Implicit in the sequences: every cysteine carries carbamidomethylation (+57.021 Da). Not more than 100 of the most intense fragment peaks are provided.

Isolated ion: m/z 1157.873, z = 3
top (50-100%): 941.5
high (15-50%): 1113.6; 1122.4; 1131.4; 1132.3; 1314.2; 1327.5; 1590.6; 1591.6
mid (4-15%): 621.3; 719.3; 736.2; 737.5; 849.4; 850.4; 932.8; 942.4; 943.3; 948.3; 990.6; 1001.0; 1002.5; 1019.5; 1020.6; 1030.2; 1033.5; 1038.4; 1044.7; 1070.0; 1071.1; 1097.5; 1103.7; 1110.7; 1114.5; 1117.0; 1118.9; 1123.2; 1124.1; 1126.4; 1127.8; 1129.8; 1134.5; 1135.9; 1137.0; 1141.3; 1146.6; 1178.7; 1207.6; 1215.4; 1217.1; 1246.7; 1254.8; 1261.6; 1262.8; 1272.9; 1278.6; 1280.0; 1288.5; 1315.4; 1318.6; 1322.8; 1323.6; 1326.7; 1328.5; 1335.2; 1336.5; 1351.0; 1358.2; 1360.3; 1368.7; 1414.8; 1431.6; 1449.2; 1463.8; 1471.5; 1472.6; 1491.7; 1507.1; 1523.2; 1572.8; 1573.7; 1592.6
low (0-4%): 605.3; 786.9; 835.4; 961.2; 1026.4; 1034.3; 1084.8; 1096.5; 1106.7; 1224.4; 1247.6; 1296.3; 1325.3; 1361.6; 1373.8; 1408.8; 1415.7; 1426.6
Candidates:
1) IAELTGATAVDGFSTGVPDDEFACVVIDCGGTAR, 99%
Monoisotopic mass: 3470.5970 Da | Matched intensity: 36% | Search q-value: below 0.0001 | Order not shown by the fragments: I1-L4, T5-T8, D11-F13, P18-F22, C24-V26, C29-R34
Fragment annotation:
621.3 y6
736.2 y7
849.4 y8
850.4 y8 isotope
941.5 y17^2+
1019.5 y19^2+
1070.0 y20^2+
1113.6 y21^2+
1207.6 y11
1246.7 b13
1247.6 b13 isotope
1272.9 y24^2+
1278.6 y12
1322.8 y25^2+
1358.2 y26^2+
1368.7 b27^2+
1491.7 b16
1523.2 y30^2+
1572.8 b17-18
1573.7 b17-18 isotope
1590.6 b17
1591.6 b17 isotope

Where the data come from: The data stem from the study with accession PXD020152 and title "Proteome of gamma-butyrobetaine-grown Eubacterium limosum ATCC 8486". The sample was prepared from Eubacterium limosum. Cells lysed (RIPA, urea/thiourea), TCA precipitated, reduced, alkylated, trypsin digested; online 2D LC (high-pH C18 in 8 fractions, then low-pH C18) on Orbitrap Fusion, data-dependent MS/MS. Recorded for this sample: strain: ATCC 8486; genome: CP019962.1; material: cells; treatment: gamma-butyrobetaine as growth substrate; dose: 50 mM; medium: defined anaerobic low salt medium. Protein digestion was performed with trypsin. Which instrument? Orbitrap Fusion. MS2 resolution: low (0.5 m/z tolerance).